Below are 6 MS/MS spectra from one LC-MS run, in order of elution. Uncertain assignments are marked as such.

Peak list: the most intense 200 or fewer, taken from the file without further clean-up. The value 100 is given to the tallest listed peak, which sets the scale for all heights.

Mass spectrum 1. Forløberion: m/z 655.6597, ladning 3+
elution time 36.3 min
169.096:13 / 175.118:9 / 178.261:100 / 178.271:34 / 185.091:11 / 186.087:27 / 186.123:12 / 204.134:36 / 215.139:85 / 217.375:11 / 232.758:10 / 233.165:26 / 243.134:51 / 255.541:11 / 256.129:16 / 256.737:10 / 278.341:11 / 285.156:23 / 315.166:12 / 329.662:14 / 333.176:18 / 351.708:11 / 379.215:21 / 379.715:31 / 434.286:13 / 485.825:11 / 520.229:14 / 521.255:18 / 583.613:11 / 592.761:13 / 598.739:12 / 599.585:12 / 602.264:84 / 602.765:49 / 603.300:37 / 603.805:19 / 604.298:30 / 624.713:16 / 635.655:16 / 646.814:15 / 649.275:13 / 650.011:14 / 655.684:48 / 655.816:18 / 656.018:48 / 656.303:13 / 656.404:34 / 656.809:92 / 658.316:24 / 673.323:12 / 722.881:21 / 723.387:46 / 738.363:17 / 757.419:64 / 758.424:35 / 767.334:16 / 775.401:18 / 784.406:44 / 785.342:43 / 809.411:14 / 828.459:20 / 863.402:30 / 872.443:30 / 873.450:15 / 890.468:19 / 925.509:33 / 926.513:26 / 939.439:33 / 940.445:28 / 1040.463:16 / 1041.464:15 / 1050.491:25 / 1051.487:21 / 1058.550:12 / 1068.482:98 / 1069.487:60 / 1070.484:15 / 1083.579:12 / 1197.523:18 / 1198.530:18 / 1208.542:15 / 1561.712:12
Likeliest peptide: EESRDPAPASPAPSGVEIR
Conf.: 0.90
Mods: none
Chemical formula: C82H133N25O31
Share of listed intensity explained: 14%
Bonds covered: 6 of 18
Protein: Dihydropyrimidinase like 3 (DPYSL3, A0A2I3LF07)
Peak assignments:
175.118 y1
757.419 y7
379.215 y7^2
828.459 y8
925.509 y9
1083.579 y11
785.342 b7
1040.463 b10
767.334 b7-H2O
758.424 y7 isotope
926.513 y9 isotope
1041.464 b10 isotope

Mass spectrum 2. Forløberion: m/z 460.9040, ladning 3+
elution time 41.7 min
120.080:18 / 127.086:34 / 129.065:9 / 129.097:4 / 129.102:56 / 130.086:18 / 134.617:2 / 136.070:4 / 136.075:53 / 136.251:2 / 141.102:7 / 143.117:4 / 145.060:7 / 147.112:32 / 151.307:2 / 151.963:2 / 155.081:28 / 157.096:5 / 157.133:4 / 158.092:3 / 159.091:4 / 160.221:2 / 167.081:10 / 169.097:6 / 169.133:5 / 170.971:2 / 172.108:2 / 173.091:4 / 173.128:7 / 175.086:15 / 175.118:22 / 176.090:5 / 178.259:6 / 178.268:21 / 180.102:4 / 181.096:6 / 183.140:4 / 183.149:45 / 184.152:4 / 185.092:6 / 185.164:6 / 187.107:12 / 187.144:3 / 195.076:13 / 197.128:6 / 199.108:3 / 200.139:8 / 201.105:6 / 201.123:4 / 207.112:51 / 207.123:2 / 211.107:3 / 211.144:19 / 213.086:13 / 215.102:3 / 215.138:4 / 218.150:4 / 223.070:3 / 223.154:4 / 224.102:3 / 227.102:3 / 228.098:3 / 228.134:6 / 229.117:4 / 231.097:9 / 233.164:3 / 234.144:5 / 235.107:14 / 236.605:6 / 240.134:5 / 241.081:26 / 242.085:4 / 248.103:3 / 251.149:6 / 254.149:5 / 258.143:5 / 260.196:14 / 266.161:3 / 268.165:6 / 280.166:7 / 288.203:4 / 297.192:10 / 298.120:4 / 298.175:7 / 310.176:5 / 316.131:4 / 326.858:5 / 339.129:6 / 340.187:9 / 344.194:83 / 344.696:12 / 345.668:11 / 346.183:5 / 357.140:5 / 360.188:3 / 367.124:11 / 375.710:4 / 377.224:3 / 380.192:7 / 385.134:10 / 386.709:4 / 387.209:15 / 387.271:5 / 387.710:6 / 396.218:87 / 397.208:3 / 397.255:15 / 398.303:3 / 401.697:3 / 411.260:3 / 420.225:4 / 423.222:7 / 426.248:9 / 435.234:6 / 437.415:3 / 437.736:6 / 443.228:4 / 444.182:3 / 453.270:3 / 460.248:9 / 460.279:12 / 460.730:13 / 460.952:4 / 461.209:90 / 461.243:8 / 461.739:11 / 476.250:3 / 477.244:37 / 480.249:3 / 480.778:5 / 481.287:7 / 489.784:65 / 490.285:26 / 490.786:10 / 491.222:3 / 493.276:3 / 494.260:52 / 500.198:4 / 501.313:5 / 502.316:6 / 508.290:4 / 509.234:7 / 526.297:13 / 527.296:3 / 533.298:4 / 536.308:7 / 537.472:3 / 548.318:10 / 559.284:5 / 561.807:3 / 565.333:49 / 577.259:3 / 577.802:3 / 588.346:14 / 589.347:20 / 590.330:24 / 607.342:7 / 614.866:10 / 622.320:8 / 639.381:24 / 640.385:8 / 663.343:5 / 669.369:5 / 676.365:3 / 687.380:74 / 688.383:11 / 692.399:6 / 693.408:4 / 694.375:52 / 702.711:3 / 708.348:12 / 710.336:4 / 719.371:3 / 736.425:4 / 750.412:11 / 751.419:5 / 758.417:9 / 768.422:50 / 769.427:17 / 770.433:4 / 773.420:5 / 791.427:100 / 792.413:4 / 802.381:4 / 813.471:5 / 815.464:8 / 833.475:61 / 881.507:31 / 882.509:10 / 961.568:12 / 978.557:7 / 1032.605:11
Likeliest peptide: EEGSPLELEHLK
Conf.: 0.99
Mods: none
Chemical formula: C60H97N15O22
Share of listed intensity explained: 21%
Bonds covered: 10 of 11
Protein: Amino acid transporter heavy chain SLC3A2 (SLC3A2, A0A2I3N0V4)
Peak assignments:
147.112 y1
260.196 y2
397.255 y3
526.297 y4
639.381 y5
768.422 y6
881.507 y7
978.557 y8
489.784 y8^2
533.298 y9^2
561.807 y10^2
500.198 b5
129.102 y1-H2O
130.086 y1-NH3
508.290 y4-H2O
750.412 y6-H2O
375.710 y6-H2O^2
480.778 y8-H2O^2
241.081 b2-H2O
385.134 b4-H2O
231.097 a2
242.085 b2-H2O isotope
490.285 y8^2 isotope
490.786 y8^2 2nd isotope
527.296 y4 isotope
640.385 y5 isotope
751.419 y6-H2O isotope
769.427 y6 isotope
770.433 y6 2nd isotope
882.509 y7 isotope
Further peaks fit a co-eluting peptide: YAPLGWSK (2+), giving y2 234.144, b2 235.107, y3 420.225, y4 477.244, y5 590.330, y6 687.380, y7 758.417

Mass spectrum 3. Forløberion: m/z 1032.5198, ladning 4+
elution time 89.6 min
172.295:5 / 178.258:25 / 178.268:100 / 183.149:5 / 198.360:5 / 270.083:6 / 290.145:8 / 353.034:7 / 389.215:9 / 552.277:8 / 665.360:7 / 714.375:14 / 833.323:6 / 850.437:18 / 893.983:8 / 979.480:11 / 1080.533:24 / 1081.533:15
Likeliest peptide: NGSITQIPILTM[+15.9949]PNDDITHPIPDLTGYITEGQIYVDR
Conf.: 0.60
Peak assignments:
290.145 y2
389.215 y3
552.277 y4
665.360 y5
850.437 y7
979.480 y8
1080.533 y9
714.375 b7
1081.533 y9 isotope

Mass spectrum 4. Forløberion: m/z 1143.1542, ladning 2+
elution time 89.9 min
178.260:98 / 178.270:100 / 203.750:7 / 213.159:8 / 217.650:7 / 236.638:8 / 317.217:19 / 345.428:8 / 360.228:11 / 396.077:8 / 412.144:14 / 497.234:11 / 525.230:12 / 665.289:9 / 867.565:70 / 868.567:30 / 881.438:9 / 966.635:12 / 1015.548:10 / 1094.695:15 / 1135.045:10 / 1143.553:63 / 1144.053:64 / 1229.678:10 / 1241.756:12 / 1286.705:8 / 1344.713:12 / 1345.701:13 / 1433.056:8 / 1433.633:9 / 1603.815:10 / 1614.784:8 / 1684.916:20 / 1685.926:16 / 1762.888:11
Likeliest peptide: VIFLQGGGSGQFGAVPLNLIGLK
Conf.: 0.90
Mods: none
Chemical formula: C107H173N27O28
Share of listed intensity explained: 29%
Bonds covered: 8 of 22
Peak assignments:
317.217 y3
867.565 y8
966.635 y9
1094.695 y11
1241.756 y12
1684.916 y18
213.159 b2
360.228 b3
868.567 y8 isotope
1685.926 y18 isotope

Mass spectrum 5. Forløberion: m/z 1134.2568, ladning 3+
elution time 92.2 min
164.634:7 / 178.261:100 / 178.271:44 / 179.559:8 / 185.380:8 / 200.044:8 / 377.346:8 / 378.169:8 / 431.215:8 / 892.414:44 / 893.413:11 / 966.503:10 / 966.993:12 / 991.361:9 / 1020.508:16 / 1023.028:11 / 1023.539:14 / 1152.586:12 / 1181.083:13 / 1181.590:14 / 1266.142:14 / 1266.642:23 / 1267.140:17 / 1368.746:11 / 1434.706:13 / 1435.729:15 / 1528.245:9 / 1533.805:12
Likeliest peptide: TITDVINIGIGGSDLGPLMVTEALKPYSSEGPR
Conf.: 0.90
Mods: none
Chemical formula: C149H246N38O50S
Share of listed intensity explained: 49%
Bonds covered: 10 of 32
Protein: Glucose-6-phosphate isomerase (GPI, A0A2I3NEH6)
Peak assignments:
892.414 y8
1020.508 y9
1434.706 y13
1533.805 y14
966.503 y18^2
1023.028 y19^2
1152.586 y22^2
1181.083 y23^2
1266.142 y25^2
431.215 b4
893.413 y8 isotope
1023.539 y19^2 isotope
1181.590 y23^2 isotope
1266.642 y25^2 isotope
1267.140 y25^2 2nd isotope

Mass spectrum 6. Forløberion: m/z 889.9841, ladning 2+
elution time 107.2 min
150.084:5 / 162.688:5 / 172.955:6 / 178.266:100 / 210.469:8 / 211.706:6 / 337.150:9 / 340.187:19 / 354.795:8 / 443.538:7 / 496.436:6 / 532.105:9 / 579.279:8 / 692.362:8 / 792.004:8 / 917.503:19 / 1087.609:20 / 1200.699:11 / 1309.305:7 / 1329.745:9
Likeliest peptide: [-17.0265]-QQPLELAVQEVSSVLR
Conf.: 0.90
Mods: cyclisation to pyroglutamate on the N-terminus
Chemical formula: C78H131N21O26
Share of listed intensity explained: 37%
Bonds covered: 5 of 15
Protein: C2 calcium dependent domain containing 2 (C2CD2, A0A096NIV9)
Peak assignments:
917.503 y8
1087.609 y10
1200.699 y11
1329.745 y12
337.150 b3
579.279 b5
692.362 b6
340.187 internal-PLE

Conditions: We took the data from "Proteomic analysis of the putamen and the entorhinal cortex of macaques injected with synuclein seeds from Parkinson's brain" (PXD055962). Experimental condition: organism: Papio (baboon). enzyme=trypsin. The instrument in this experiment was Orbitrap Fusion Lumos; ions were fragmented by HCD.